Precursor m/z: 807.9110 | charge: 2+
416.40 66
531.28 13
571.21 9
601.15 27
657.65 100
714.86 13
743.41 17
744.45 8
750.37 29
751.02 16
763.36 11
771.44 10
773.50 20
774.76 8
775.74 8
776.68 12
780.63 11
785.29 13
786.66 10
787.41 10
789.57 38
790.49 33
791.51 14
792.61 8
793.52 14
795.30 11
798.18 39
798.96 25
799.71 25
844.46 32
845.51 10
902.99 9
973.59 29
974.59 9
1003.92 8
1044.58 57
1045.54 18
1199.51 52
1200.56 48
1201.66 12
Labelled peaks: y13(2+) 657.65 | y4 416.40 | y10 1044.58 | b12 1199.51 | y8 844.46 | y9 973.59 | y15(2+) 750.37 | y12(2+) 601.15 | y7 773.50 | y10 isotope 1045.54 | a8 743.41 | y14(2+) 714.86 | y5 531.28 | y8 isotope 845.51 | b8 771.44 | y9 isotope 974.59 | b6 571.21
Candidate peptides:
1) DADIGVAEANKDAGIR (confidence 0.99)
Monoisotopic mass: 1613.8009 Da; Error: +4.0 ppm; Intensity explained: 57%; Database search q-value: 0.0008

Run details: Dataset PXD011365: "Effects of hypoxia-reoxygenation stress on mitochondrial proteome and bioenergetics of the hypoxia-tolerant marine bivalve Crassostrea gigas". This one is from Magallana gigas. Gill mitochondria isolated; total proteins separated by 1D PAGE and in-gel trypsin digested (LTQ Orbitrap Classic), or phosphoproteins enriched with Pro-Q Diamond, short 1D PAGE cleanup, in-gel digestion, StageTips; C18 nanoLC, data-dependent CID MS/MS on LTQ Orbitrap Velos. Recorded for this sample: material: gill mitochondria. The enzyme used for digestion was trypsin. Fragmentation: CID. Expect fragment mass errors of up to 0.5 m/z.